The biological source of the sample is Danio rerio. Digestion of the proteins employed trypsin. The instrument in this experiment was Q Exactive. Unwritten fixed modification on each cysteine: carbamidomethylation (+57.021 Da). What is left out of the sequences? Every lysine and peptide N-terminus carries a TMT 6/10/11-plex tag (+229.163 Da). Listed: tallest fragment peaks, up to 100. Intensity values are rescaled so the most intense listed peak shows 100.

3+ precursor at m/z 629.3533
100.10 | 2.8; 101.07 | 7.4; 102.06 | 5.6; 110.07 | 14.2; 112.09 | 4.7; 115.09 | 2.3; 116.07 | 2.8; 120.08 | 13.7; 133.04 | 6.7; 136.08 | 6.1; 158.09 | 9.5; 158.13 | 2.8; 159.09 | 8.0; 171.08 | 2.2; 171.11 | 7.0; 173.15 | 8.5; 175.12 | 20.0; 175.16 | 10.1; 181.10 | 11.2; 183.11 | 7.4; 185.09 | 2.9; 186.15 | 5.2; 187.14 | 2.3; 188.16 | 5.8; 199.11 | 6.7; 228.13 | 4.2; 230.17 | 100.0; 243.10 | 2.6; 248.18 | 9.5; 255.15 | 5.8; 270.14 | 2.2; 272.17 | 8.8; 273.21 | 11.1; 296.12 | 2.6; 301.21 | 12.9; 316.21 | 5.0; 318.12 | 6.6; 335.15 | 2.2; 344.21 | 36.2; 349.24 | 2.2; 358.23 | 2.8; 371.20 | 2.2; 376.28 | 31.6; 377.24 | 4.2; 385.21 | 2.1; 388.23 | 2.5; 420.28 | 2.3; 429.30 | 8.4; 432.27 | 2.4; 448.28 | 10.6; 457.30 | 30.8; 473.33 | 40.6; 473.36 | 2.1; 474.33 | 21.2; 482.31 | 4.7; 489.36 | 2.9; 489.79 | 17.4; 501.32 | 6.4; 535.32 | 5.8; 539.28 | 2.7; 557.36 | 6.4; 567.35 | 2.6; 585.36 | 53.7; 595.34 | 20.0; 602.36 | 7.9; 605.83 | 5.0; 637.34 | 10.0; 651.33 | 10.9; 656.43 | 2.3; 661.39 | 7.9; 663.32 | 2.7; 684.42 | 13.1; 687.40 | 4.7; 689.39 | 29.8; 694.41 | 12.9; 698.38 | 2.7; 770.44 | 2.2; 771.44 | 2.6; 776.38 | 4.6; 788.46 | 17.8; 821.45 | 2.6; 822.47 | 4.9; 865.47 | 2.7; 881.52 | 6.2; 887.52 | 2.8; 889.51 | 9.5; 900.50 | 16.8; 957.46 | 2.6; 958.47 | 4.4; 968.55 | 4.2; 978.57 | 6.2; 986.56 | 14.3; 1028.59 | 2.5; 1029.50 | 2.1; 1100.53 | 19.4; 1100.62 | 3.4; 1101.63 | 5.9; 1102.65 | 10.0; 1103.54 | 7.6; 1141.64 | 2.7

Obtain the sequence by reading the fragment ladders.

Charge 3+ and m/z 629.3533 put the neutral mass of the precursor at 1885.038 Da.

The y ladder begins at 19.018 (water plus a proton) and is read from the C-terminus:
y1 175.12: +156.10 = R
y3 388.23: +213.11 = tentatively G + R, or N + V, order unknown
y4 501.32: +113.09 = L/I
y5 602.36: +101.04 = T
y6 689.39: +87.03 = S
y7 788.46: +99.07 = V
y8 889.51: +101.05 = T
y9 986.56: +97.05 = P
Remainder from the last y ion to MH+: 899.49 = residues not identified by this step

b ions read from the N-terminal end; the starting point is a proton (1.007):
b1 344.21: +343.20 = N with the terminal +229.16
b2 457.30: +113.09 = L/I
b3 585.36: +128.06 = Q
b4 684.42: +99.06 = V
b6 900.50: +216.08 = tentatively D + T, or E + S, order unknown

These singly charged ions give only part of the sequence: NLQV{216.08}PTVSTL{213.11}R. Read L as L or I.

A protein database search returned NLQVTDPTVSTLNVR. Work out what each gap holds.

The gap of 216.08 is TD, calculated 216.075.
The gap of 213.11 is NV, calculated 213.111.
Calculated mass 1885.047 Da; observed 1885.038 Da.

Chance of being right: 99%
Identified fragments: {"intact tag": 230.17, "b3": 585.36, "b1": 344.21, "b2": 457.30, "y6": 689.39, "y1": 175.12, "y7": 788.46, "b6": 900.50, "y9": 986.56, "b4": 684.42, "y8": 889.51, "y1-NH3": 158.09, "a2": 429.30, "y5": 602.36, "imm(Q)": 101.07, "a3": 557.36, "y4": 501.32, "imm(R-NH3)": 112.09, "y9-H2O": 968.55, "y7-NH3": 771.44, "b3-H2O": 567.35, "y3": 388.23, "a4": 656.43, "y3-NH3": 371.20, "int. PTVS": 385.21}